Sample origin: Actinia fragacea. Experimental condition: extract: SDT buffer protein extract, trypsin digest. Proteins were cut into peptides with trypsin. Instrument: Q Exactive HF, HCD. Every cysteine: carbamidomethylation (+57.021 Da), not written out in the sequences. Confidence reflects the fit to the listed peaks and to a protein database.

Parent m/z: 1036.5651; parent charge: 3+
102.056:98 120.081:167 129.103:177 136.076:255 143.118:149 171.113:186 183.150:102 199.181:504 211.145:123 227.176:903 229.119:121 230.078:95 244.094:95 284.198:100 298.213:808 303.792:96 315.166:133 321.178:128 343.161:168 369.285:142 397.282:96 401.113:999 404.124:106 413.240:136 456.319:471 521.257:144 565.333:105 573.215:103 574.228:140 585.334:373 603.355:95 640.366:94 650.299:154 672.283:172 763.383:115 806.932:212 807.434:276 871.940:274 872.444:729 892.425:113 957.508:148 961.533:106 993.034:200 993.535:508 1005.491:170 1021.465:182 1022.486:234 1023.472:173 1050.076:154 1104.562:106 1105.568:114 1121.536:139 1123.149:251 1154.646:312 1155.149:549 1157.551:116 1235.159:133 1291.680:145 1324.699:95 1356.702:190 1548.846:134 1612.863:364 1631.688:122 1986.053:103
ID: ILAVENCPLIASTLPNEDKEALLM[+15.9949]PIVK, 0.90
Bond coverage: 12 of 27
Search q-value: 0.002
Measured neutral mass: 3106.673 Da
What each peak is: b2 (227.18); b3 (298.21); y21++ isotope (1155.15); a2 (199.18); y4 (456.32); y14 (1612.86); y21++ (1154.65); y14++ isotope (807.43); y14++ (806.93); y18++ (993.03); y1-H2O (129.10); internal-VEN (343.16); y17++ (957.51); y23++ (1291.68); a4 (369.29); internal-LAVE (413.24); b20++ (1104.56); internal-ENC (404.12); internal-LAV (284.20); immonium E (102.06); b4 (397.28); y5 (603.36); b6 (640.37)